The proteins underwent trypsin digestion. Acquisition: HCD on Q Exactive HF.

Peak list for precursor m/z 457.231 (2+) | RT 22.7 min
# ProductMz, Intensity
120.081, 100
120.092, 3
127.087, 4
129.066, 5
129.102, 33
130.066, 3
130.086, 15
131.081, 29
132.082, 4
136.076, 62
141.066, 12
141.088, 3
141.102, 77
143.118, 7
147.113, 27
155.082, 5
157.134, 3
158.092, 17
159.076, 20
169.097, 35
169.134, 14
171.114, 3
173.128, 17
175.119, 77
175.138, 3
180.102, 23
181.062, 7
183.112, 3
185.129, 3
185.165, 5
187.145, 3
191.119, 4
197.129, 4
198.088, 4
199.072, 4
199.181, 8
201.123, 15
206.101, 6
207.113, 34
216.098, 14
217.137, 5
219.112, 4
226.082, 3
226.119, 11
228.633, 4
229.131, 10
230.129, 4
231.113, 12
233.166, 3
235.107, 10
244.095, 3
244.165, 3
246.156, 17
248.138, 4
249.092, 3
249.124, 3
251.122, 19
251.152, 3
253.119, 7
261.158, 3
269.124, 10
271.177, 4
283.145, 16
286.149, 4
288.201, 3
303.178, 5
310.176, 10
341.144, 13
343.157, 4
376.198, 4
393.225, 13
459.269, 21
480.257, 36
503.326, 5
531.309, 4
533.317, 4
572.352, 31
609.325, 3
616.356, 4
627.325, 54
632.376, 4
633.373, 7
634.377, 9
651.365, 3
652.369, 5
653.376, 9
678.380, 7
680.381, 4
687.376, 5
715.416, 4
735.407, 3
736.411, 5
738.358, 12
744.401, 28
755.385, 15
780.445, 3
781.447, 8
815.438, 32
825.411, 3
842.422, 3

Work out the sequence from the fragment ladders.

Precursor record: m/z 457.231 | charge 2+ | neutral mass 912.447 Da.

y ladder, starting at 19.018 for water plus a proton, read from the C-terminus:
y1 175.119: +156.101 = R
y2 246.156: +71.037 = A
y3 393.225: +147.069 = F
y4 480.257: +87.032 = S
y5 627.325: +147.068 = F
y6 755.385: +128.060 = Q
y7 842.422: +87.037 = S
Beyond the last y ion, up to the whole peptide (MH+): 71.03 = A

The spectrum is assigned to ASQFSFAR, calculated mass 912.445 Da.

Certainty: confident
Labelled peaks:
120.081  immonium F
131.081  a2
141.066  b2-H2O
158.092  y1-NH3
159.076  b2
175.119  y1
229.131  y2-NH3
246.156  y2
269.124  b3-H2O
376.198  y3-NH3
393.225  y3
480.257  y4
627.325  y5
738.358  y6-NH3
755.385  y6
842.422  y7